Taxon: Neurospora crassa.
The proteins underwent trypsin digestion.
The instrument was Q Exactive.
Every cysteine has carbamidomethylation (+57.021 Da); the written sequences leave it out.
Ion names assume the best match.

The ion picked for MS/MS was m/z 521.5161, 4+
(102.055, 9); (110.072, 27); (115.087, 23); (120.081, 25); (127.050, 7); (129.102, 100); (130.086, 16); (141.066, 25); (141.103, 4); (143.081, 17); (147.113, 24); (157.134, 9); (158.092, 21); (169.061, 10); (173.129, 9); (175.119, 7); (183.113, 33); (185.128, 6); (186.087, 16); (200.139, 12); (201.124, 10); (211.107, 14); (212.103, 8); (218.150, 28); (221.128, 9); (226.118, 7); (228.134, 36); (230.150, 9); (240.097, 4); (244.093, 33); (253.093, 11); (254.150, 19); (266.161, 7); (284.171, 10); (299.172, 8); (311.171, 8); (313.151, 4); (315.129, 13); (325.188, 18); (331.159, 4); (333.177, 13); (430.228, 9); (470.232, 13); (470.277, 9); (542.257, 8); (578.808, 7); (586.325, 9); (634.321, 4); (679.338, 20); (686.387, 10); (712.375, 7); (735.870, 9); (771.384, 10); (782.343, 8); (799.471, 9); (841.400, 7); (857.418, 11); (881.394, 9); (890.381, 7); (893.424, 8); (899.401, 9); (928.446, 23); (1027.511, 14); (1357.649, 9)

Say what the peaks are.
147.113 is y1, 218.150 is y2, 333.177 is y3, 470.232 is y4, 712.375 is y6, 841.400 is y7, 1027.511 is y9, 1357.649 is y12, 679.338 is y12++, 735.870 is y13++, 857.418 is y16++, 228.134 is b2, 299.172 is b3, 542.257 is b6, 928.446 is b10, 129.102 is y1-H2O, 130.086 is y1-NH3, 201.124 is y2-NH3, 211.107 is b2-NH3, 200.139 is a2, 244.093 is int(AGD), 313.151 is int(SDK-H2O), 315.129 is int(AAGD), 331.159 is int(SDK), 430.228 is int(SDKV), 102.055 is E immonium, 110.072 is H immonium

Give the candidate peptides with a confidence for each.
LNAAGDAISDKVSENKHDAK
Reliability: 99%

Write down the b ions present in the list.
b2, b3, b6 and b10.

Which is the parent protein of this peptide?
Glucose-repressible gene protein (grg-1, P22151), residues 42 to 61.

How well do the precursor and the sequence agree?
With a calculated m/z of 521.5158, the error comes to +0.5 ppm.